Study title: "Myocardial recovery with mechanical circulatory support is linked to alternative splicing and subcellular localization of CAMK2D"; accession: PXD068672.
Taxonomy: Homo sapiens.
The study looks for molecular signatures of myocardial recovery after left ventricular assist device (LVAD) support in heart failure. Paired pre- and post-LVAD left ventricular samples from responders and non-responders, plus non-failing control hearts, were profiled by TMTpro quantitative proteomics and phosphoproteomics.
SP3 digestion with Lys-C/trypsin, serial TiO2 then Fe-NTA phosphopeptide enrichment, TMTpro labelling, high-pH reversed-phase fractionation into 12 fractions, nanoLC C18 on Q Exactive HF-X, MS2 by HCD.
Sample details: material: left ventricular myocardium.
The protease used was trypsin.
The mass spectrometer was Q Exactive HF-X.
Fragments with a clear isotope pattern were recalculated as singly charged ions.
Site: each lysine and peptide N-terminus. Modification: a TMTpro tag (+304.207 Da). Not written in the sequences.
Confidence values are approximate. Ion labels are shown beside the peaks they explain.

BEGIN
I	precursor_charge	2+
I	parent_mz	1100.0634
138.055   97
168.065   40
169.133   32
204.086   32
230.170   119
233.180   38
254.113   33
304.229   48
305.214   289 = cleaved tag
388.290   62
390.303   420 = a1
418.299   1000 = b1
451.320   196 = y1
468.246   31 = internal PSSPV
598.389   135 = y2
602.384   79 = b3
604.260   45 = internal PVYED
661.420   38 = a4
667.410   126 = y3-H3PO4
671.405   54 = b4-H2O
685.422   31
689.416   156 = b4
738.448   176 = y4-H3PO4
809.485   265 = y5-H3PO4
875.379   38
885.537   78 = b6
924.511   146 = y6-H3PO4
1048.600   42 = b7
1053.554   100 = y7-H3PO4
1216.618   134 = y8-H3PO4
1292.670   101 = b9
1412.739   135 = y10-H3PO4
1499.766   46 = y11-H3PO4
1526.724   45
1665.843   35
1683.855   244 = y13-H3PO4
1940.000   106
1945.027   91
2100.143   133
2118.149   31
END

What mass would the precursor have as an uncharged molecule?
The neutral mass is 2198.112 Da, from (m/z − 1.00728) × 2.

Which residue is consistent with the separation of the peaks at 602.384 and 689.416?
They sit 87.032 apart, and that matches serine (S) (residue mass 87.032).

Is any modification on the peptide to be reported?
Modified: yes (phosphorylation on S12).

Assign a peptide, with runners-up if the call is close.
LPSSPVYEDAAS[Phospho]FK
Certainty: very high, 99%
Not ruled out: none found